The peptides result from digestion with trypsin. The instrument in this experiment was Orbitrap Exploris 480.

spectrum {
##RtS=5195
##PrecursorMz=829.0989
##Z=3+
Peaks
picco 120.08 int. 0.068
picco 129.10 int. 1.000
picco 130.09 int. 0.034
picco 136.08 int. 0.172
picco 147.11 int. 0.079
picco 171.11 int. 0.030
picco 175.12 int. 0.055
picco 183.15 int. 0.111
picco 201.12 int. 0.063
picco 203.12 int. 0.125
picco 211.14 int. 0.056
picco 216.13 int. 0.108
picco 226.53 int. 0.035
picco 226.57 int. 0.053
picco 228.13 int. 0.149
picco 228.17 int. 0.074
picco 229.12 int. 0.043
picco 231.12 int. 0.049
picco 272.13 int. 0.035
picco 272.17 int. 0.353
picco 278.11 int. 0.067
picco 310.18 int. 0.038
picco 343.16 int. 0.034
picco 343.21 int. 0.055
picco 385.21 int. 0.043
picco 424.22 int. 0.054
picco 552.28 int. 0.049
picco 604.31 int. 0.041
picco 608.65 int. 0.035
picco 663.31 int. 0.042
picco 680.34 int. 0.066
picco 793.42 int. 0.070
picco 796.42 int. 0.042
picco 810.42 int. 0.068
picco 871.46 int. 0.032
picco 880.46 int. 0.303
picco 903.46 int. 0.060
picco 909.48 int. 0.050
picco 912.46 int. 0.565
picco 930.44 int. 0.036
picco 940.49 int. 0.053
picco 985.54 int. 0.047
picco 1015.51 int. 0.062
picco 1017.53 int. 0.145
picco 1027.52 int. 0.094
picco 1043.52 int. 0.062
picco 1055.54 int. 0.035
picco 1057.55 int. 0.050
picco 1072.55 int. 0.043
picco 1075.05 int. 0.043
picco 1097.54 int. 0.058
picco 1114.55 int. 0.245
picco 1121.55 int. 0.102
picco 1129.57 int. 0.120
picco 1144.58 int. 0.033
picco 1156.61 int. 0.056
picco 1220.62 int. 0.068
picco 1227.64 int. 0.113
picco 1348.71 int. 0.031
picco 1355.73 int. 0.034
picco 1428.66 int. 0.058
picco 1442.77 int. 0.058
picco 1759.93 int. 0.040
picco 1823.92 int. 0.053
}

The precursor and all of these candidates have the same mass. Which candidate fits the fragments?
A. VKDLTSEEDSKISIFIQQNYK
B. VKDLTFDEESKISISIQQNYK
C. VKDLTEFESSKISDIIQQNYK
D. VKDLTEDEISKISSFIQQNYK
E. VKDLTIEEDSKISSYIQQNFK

Choose D, VKDLTEDEISKISSFIQQNYK. b and y ion matches: 11 for A, 11 for B, 10 for C, 17 for D and 11 for E.

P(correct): 0.99
Interpreted peaks: 120.08 immonium F; 129.10 y1-18; 130.09 y1-17; 136.08 immonium Y; 147.11 y1; 211.14 b2-17; 228.17 b2; 310.18 y2; 424.22 y3; 552.28 y4; 663.31 y5-17; 680.34 y5; 793.42 y6; 930.44 b8; 940.49 y7; 1015.51 y17^2; 1027.52 y8; 1043.52 b9; 1114.55 y9; 1129.57 y19^2; 1227.64 y10; 1355.73 y11; 1442.77 y12